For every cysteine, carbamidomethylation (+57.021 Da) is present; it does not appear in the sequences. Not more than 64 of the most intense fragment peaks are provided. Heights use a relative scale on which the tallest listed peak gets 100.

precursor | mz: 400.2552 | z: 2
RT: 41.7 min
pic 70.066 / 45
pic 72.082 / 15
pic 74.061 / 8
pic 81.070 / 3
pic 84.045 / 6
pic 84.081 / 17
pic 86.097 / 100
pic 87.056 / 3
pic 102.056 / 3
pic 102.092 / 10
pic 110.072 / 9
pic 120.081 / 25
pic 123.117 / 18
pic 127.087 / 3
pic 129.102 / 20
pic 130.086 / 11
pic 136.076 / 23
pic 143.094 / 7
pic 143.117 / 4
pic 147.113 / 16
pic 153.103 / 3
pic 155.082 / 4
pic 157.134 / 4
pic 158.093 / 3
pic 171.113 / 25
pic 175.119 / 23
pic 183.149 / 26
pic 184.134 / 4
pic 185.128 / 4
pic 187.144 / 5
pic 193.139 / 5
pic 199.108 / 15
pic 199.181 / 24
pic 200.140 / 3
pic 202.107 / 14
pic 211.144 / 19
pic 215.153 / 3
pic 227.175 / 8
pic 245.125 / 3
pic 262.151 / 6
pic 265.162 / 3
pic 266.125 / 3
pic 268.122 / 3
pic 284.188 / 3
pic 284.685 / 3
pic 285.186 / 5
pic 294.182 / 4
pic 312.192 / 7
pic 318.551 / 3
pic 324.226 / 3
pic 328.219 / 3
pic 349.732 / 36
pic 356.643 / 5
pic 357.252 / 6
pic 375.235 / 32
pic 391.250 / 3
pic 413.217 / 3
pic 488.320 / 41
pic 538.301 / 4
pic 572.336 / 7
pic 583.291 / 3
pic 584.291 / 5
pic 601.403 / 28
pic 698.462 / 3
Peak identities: 175.119 y1; 262.151 y2; 375.235 y3; 488.320 y4; 601.403 y5; 698.462 y6; 349.732 y6^2; 199.108 b2; 312.192 b3; 158.093 y1-17; 245.125 y2-17; 294.182 b3-18; 74.061 a1; 171.113 a2; 391.250 parent-18^2; 183.149 internal PL-28; 199.181 internal LI-28; 211.144 internal PL; 227.175 internal LI; 324.226 internal PLI; 70.066 imm P; 86.097 imm L/I
Top candidate: TPLIISR
Confidence: 0.98
Mods: none; Formula: C36H66N10O10; Mass error: -0.6 ppm; Share of listed intensity explained: 60%; Bond coverage: 6 of 6; Observed mass: 798.496 Da; Residues the ladder does not order: none

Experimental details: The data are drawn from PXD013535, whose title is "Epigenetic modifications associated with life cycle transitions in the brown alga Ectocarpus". organism=Ectocarpus siliculosus. The sample: strain: Ec32; material: histones from isolated nuclei; extract: acid-extracted histones, SDS-PAGE gel band, protease digest. Protease for the digest: trypsin. MS/MS on Q Exactive HF-X, fragmentation by HCD.